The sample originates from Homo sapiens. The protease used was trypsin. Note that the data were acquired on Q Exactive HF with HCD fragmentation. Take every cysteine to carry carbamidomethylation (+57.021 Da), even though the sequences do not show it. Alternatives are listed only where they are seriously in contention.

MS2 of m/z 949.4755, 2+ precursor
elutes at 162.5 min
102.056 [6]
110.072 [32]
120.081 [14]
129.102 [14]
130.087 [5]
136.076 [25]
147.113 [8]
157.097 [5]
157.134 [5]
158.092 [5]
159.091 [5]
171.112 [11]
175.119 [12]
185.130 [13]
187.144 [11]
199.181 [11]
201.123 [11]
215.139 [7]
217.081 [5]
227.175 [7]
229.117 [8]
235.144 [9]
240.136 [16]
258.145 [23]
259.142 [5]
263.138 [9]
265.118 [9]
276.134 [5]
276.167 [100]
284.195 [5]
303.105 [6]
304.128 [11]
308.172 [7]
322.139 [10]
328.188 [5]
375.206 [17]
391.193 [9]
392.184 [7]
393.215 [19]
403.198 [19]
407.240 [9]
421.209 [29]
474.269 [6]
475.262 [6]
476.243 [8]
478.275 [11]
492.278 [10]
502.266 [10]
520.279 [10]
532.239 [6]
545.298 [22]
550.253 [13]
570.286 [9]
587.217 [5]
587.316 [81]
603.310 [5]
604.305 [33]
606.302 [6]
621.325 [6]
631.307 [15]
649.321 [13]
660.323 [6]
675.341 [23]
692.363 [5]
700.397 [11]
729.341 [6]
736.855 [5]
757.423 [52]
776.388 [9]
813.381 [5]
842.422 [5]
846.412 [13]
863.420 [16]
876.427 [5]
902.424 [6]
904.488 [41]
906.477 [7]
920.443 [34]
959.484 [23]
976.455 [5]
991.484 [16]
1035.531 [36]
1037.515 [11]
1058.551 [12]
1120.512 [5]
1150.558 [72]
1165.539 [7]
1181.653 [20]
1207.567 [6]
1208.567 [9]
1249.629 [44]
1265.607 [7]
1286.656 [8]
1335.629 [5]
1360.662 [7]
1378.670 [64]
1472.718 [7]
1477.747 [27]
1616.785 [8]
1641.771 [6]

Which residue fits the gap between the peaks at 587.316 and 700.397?
gap=113.081; residue=leucine or isoleucine (L/I); residue mass=113.084

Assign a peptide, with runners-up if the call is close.
VGTYVEVDMFGLPVDTR
Certainty: 99%
Alternatives: none in contention

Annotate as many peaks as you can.
y1 175.119
y2 276.167
y3 391.193
y5 587.316
y6 700.397
y7 757.423
y8 904.488
y9 1035.531
y10 1150.558
y11 1249.629
y12 1378.670
y13 1477.747
b2 157.097
b3 258.145
b4 421.209
b5 520.279
b6 649.321
b8 863.420
y1-NH3 158.092
y2-NH3 259.142
y5-NH3 570.286
y12-H2O 1360.662
b3-H2O 240.136
b4-H2O 403.198
b5-H2O 502.266
b6-H2O 631.307
b9-H2O 976.455
a2 129.102
a4 393.215
a6 621.325
int(GL) 171.112
int(VE-CO) 201.123
int(DT) 217.081
int(VE) 229.117
int(YV-CO) 235.144
int(YV) 263.138
int(TY) 265.118
int(GTY-H2O) 304.128
int(GTY) 322.139
int(VEV) 328.188
int(YVE) 392.184
imm. E 102.056
imm. F 120.081
imm. Y 136.076